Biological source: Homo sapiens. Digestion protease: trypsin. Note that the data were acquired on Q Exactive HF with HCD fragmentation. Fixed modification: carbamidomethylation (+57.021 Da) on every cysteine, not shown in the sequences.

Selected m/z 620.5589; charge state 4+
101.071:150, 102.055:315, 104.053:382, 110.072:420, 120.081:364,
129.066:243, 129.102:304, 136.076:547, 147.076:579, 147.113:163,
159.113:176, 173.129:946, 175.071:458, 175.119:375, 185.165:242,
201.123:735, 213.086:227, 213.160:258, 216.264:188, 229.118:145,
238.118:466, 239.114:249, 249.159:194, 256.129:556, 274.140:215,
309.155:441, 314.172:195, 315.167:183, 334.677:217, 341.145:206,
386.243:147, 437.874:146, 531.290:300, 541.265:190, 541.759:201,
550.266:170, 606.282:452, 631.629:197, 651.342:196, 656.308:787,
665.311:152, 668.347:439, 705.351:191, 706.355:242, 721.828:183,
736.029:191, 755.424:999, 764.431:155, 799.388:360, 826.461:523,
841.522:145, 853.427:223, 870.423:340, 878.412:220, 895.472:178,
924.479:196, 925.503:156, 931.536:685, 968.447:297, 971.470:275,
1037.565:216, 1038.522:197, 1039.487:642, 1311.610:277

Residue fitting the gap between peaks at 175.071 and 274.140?
The distance between the peaks is 99.069, which fits the residue mass of valine (V), 99.068.

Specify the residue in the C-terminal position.
The residue is arginine (R).

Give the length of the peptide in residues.
A total of 22 residues.

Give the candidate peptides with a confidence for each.
SSVLVTHAELMPDQTAMHEVQR
Estimated confidence: confident, 99%

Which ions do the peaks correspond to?
| m/z | ion |
|---|---|
| 175.119 | y1 |
| 531.290 | y4 |
| 668.347 | y5 |
| 334.677 | y5²⁺ |
| 799.388 | y6 |
| 870.423 | y7 |
| 971.470 | y8 |
| 550.266 | y9²⁺ |
| 1311.610 | y11 |
| 656.308 | y11²⁺ |
| 437.874 | y11³⁺ |
| 721.828 | y12²⁺ |
| 878.412 | y15²⁺ |
| 631.629 | y16³⁺ |
| 665.311 | y17³⁺ |
| 736.029 | y19³⁺ |
| 175.071 | b2 |
| 274.140 | b3 |
| 924.479 | b9 |
| 1037.565 | b10 |
| 1039.487 | b19²⁺ |
| 541.265 | y9-H2O²⁺ |
| 541.759 | y9-NH3²⁺ |
| 256.129 | b3-H2O |
| 147.076 | a2 |
| 173.129 | int. VT-CO |
| 185.165 | int. VL-CO |
| 201.123 | int. VT |
| 213.086 | int. PD |
| 213.160 | int. VL |
| 229.118 | int. EV |
| 239.114 | int. TH |
| 314.172 | int. AEL |
| 341.145 | int. PDQ |
| 101.071 | immonium Q |
| 102.055 | immonium E |
| 104.053 | immonium M |
| 110.072 | immonium H |

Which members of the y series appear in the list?
y1, y4, y5, y6, y7, y8, y9, y11, y12, y15, y16, y17 and y19.